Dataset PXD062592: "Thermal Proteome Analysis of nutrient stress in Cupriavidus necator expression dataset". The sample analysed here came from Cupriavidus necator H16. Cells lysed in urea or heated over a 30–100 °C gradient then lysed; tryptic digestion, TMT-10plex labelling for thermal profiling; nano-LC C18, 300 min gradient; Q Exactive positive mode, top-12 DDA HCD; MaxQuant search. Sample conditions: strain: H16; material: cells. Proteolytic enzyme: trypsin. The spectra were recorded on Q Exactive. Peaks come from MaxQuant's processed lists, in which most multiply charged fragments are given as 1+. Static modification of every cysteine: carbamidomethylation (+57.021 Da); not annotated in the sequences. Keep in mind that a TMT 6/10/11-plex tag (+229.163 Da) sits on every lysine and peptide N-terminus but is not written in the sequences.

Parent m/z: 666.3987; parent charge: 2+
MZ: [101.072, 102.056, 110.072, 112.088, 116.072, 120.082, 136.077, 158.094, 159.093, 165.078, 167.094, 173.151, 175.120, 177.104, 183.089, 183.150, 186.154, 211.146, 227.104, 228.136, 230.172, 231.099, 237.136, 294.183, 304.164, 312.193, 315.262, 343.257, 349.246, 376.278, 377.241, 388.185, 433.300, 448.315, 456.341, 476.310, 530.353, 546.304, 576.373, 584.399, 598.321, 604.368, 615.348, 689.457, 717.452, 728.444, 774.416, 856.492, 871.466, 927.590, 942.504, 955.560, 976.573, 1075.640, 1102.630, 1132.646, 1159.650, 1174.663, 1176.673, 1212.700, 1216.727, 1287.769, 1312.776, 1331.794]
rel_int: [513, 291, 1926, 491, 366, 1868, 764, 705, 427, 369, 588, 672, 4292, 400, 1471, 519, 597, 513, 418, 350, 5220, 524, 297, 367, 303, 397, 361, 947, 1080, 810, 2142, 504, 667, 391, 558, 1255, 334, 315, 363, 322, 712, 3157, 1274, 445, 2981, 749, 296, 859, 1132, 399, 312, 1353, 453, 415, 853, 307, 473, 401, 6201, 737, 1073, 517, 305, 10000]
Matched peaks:
- y1 +R, 175.120
- y2 +E, 304.164
- y5 +PLT, 615.348
- y7 +QL, 856.492
- y8 +V, 955.560
- b1 +F, 377.241
- b2 +V, 476.310
- b3 +Q, 604.368
- b4 +L, 717.452
- b6 +PL, 927.590
- y1-17, 158.094
- y3-17, 388.185
- y5-17, 598.321
- a1, 349.246
- a2, 448.315
- a3, 576.373
- a4, 689.457
- prec, 1331.794
- internal-PLT-18, 294.183
- internal-PLT, 312.193
- Imm-Q, 101.072
- Imm-E, 102.056
- Imm-R-17, 112.088
- Imm-F, 120.082
- intact tag, 230.172
Call: FVQLPLTER
ID confidence: very high, 99%
Mods: only the fixed ones
Calculated monoisotopic mass: 1330.7812 Da
Intensity explained: 59%
Bonds covered: 7 of 8
Source protein: Valine--tRNA ligase (valS, Q0K841)
Location: 254-262
Organism: Cupriavidus necator
Observed mass: 1330.783 Da
Order not shown by the fragments: P5-L6